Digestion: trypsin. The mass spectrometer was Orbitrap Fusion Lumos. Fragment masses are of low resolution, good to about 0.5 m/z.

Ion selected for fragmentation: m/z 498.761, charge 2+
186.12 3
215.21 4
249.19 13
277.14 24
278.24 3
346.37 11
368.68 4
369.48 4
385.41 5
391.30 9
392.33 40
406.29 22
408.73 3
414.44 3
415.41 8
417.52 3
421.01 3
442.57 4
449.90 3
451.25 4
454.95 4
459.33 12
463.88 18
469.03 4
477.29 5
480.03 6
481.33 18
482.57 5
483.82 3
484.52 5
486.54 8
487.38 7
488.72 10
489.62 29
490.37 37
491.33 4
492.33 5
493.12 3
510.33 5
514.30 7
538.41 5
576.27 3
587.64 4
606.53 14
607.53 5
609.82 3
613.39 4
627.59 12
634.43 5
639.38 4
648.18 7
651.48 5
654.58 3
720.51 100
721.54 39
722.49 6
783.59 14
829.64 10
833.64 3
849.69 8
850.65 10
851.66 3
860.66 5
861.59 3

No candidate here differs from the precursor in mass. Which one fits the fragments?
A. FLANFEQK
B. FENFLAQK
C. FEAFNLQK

FENFLAQK, option B.

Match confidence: near certain, 99%
Ions assigned:
m/z 249.19: a2
m/z 277.14: b2
m/z 346.37: y3
m/z 391.30: b3
m/z 459.33: y4
m/z 538.41: b4
m/z 606.53: y5
m/z 607.53: y5 isotope
m/z 634.43: b5-NH3
m/z 651.48: b5
m/z 720.51: y6
m/z 721.54: y6 isotope
m/z 849.69: y7
m/z 850.65: b7
m/z 851.66: b7 isotope